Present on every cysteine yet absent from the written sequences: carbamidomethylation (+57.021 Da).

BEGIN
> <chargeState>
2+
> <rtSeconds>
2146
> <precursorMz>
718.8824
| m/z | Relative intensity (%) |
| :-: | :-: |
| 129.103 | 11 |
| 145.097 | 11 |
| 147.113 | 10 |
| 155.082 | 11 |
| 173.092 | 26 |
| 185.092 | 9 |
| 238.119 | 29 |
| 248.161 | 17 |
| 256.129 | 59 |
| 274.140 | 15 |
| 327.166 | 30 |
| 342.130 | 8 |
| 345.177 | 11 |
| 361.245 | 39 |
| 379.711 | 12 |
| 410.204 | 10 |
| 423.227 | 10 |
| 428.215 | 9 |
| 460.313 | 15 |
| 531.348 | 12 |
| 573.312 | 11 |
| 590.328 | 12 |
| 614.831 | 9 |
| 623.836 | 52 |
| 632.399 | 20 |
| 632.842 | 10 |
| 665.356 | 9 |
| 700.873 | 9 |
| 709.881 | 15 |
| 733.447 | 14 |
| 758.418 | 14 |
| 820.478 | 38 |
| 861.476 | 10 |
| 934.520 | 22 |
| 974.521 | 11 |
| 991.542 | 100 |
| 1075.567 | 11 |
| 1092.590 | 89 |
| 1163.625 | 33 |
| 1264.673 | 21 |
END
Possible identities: {"ATTATGNSTTAVLTK": 0.99}
Chemical formula: C59H105N17O24 | Calculated monoisotopic mass: 1435.7518 Da | Mass error: -1.1 ppm | Bonds covered: 13 of 14 | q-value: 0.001 | Measured neutral mass: 1435.750 Da | Residues the ladder does not order: A1-T2
Ions assigned:
y10	991.54
y11	1092.59
b3-H2O	256.13
y13-H2O^2	623.84
y3	361.25
y8	820.48
y12	1163.63
b4-H2O	327.17
b2	173.09
y9	934.52
y13	1264.67
y6	632.40
y2	248.16
prec-H2O^2	709.88
b3	274.14
y4	460.31
y7	733.45
y5	531.35
a2	145.10
y10-NH3	974.52
y11-NH3	1075.57
y1-H2O	129.10
y12-H2O^2	573.31
b2-H2O	155.08
b4	345.18
y13^2	632.84
y1	147.11
b5-H2O	428.22

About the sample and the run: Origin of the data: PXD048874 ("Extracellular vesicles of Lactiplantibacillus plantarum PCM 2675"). The sample: organism: Lactiplantibacillus plantarum; strain: PCM 2675; material: extracellular vesicles; medium: MRS agar. Enzyme used for proteolysis: trypsin. MS instrument: Q Exactive HF.